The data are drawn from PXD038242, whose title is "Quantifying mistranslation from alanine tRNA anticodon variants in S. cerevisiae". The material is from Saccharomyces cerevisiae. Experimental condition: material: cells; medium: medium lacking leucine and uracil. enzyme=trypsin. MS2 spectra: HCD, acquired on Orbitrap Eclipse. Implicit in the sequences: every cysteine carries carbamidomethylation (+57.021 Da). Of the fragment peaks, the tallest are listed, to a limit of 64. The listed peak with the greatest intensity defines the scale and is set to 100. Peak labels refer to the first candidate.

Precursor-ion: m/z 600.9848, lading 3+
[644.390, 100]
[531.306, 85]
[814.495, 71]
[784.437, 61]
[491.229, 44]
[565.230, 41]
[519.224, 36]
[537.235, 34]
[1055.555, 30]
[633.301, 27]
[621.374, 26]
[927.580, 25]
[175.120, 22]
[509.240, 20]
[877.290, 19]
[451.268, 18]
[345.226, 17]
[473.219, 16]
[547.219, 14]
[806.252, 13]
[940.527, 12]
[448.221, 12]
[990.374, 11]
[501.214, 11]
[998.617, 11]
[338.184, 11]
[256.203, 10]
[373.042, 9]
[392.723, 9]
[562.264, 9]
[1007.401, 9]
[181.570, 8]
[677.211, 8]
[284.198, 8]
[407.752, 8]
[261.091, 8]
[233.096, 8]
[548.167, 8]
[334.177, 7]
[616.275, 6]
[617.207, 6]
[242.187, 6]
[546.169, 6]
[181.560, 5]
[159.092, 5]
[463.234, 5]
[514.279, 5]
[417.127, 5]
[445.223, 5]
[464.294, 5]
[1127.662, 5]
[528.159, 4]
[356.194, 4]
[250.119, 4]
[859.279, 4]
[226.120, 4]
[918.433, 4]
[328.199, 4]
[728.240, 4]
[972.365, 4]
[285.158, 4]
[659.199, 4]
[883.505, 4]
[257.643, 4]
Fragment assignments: 175.120 y1, 338.184 y2, 451.268 y3, 621.374 y4, 784.437 y5, 392.723 y5^2, 883.505 y6, 940.527 y7, 1055.555 y8, 448.221 b3, 562.264 b4, 633.301 b5, 918.433 b8, 261.091 b2-NH3, 616.275 b5-NH3, 250.119 a2, 356.194 internal K[Acetyl]NA
Assignment: NYK[Acetyl]NAIDGVYK[Acetyl]IYR (prob. 90%)
Molecular formula: C83H125N21O24; Error: +6.6 ppm; Intensity explained: 27%; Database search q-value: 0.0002; Source protein: Mitochondrial dicarboxylate transporter (DIC1, Q06143); Location: 146-159; Species: Saccharomyces cerevisiae; Precursor neutral mass: 1799.933 Da; Residues the ladder does not order: N1-K3